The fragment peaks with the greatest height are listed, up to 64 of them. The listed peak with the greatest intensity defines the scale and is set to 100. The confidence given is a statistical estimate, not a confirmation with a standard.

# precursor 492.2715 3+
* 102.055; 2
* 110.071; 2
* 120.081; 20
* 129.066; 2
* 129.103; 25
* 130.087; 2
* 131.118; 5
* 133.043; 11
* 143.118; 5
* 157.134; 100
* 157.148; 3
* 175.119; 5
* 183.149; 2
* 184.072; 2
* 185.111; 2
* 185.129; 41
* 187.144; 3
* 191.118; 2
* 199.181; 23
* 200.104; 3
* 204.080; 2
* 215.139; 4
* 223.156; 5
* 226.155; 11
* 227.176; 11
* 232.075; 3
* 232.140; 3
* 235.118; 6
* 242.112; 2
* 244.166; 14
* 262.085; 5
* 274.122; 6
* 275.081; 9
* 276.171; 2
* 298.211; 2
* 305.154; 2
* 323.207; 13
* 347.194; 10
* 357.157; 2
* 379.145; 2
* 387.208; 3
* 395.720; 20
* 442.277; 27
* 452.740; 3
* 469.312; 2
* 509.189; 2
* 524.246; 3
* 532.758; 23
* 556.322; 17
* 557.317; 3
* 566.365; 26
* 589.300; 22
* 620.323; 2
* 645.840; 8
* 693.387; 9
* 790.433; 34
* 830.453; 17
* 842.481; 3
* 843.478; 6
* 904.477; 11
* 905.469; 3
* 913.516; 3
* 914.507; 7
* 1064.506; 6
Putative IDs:
1. ALILC(cam)NPHNPLGR	99%
PTMs: carbamidomethylation on C5
Molecular formula: C64H107N21O17S
Calculated mass: 1473.7875 Da
Explained intensity: 66%
Precursor neutral mass: 1473.793 Da
Stretches of unproven order: A1-L2, P10-L11
Fragment ions: 110.07 [immonium H]; 133.04 [immonium C(cam)]; 157.13 [a2]; 175.12 [y1]; 185.13 [b2]; 199.18 [LI-CO internal]; 227.18 [LI internal]; 232.14 [y2]; 235.12 [PH internal]; 274.12 [LC(cam) internal]; 275.08 [C(cam)N internal]; 298.21 [b3]; 347.19 [y6^2]; 387.21 [y7-NH3^2]; 395.72 [y7^2]; 442.28 [y4]; 452.74 [y8^2]; 509.19 [C(cam)NPH internal]; 524.25 [y9-NH3^2]; 532.76 [y9^2]; 556.32 [y5]; 589.30 [y10^2]; 645.84 [y11^2]; 693.39 [y6]; 790.43 [y7]; 904.48 [y8]; 1064.51 [y9]

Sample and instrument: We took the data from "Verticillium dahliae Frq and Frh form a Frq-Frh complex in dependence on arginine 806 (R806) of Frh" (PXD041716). Organism: Verticillium dahliae JR2. Conditions of this sample: strain: JR2; material: mycelium; medium: simulated xylem medium (liquid); time: 2 days. Digestion: trypsin. How were the spectra acquired? On Q Exactive HF, using HCD.